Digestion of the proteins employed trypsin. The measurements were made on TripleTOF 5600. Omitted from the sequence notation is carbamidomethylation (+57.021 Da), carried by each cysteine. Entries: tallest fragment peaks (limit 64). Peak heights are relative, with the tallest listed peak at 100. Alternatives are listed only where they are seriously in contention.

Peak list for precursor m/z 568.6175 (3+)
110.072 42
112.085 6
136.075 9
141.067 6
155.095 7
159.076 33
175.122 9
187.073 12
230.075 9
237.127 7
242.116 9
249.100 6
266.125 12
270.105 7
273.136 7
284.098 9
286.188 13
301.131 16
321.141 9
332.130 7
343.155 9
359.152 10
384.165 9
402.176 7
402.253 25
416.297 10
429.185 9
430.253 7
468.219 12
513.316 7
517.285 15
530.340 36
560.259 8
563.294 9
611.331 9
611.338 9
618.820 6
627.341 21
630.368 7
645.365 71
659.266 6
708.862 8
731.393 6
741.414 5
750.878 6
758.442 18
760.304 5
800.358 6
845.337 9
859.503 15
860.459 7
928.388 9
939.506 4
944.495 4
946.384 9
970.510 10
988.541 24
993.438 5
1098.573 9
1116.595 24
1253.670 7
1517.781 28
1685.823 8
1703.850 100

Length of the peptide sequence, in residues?
The peptide has 14 residues.

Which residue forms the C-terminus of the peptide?
That is lysine (K).

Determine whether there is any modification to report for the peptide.
Negative.

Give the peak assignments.
416.297: y3 +LRK
530.340: y4 +N
645.365: y5 +D
758.442: y6 +L
859.503: y7 +T
430.253: y7 2+
988.541: y8 +E
1116.595: y9 +Q
1253.670: y10 +H
627.341: y10 2+
708.862: y11 2+ +Y
1517.781: y12 +T
187.073: b2 +DA
845.337: b7
946.384: b8 +T
286.188: y2-NH3
513.316: y4-NH3
741.414: y6-NH3
1098.573: y9-H2O
618.820: y10-NH3 2+
750.878: y12-NH3 2+
270.105: b3-H2O
928.388: b8-H2O
159.076: a2
230.075: internal DN
266.125: internal HQ
273.136: internal YH-CO
301.131: internal YH
359.152: internal QET
384.165: internal TYH-H2O
402.176: internal TYH
429.185: internal YHQ
110.072: H immonium
136.075: Y immonium

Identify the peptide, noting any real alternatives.
DATYHQETLDNLRK [high, 99%]

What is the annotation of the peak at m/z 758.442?
m/z 758.442 represents y6, namely the last 6 residues (LDNLRK), charge 1+.